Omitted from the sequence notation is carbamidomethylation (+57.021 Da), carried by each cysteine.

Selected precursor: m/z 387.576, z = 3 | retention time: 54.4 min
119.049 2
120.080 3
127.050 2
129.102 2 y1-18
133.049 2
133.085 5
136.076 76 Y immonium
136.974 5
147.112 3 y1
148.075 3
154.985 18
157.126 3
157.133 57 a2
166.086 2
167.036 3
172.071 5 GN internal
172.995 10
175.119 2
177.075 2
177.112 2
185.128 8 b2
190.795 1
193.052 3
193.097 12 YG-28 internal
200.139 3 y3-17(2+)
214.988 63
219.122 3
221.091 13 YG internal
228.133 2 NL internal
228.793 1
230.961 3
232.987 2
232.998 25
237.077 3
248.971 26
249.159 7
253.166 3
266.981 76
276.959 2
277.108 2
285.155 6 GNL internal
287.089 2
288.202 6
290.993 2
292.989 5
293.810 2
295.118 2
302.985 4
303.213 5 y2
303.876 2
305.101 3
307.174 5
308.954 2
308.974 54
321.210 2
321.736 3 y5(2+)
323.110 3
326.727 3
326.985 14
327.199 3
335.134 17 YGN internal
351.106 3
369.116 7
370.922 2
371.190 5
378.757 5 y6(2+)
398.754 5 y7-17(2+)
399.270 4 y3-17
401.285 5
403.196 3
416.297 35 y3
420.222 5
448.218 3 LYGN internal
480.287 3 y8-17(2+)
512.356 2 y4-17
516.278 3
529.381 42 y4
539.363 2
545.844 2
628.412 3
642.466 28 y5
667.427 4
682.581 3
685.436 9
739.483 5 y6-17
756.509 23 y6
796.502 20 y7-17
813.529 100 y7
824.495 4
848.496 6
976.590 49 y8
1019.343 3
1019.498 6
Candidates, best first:
1) ALYGNLILRK | 0.99
Modifications: none; Molecular formula: C54H93N15O13; Backbone bonds with an ion: 8 of 9; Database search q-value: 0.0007; Protein's organism: Homo sapiens; Measured neutral mass: 1159.706 Da; Order not shown by the fragments: A1-L2

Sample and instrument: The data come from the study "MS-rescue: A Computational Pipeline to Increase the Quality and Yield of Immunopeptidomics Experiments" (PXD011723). The sample material stems from Homo sapiens. Measurement was carried out with no protease digestion. The spectra were recorded on Orbitrap Fusion Lumos.